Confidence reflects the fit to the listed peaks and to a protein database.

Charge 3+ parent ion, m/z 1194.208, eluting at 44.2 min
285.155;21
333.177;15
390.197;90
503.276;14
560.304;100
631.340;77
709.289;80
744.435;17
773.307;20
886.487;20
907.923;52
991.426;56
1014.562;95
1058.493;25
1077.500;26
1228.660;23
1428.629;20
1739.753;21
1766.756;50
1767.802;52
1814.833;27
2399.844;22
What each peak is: 333.177 [y3 +GEK], 390.197 [y4 +G], 503.276 [y5 +I], 560.304 [y6 +G], 631.340 [y7 +A], 744.435 [y8 +I], 886.487 [y10 +AA], 1014.562 [y12 +GA], 1814.833 [y20], 907.923 [y20²⁺], 709.289 [b8], 991.426 [b11 +PGQ], 1428.629 [b16], 1766.756 [b20], 285.155 [internal GVGA]
Putative IDs: {"GSEGSPGHPGQP(+15.99)GPP(+15.99)GP(+15.99)PGAP(+15.99)GPC(+57.02)C(+57.02)GGVGAAAIAGIGGEK": "less likely", "GSEGSPGHPGQP(+15.99)GP(+15.99)PGPP(+15.99)GAP(+15.99)GPC(+57.02)C(+57.02)GGVGAAAIAGIGGEK": "less likely"}
Positional isomers that this scan does not fully resolve.
Measured neutral mass: 3579.602 Da

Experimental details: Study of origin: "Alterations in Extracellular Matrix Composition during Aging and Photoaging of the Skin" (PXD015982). Source species: Homo sapiens. The sample: material: skin, hip. The proteins had been digested by trypsin. Data acquired on LTQ Orbitrap Velos.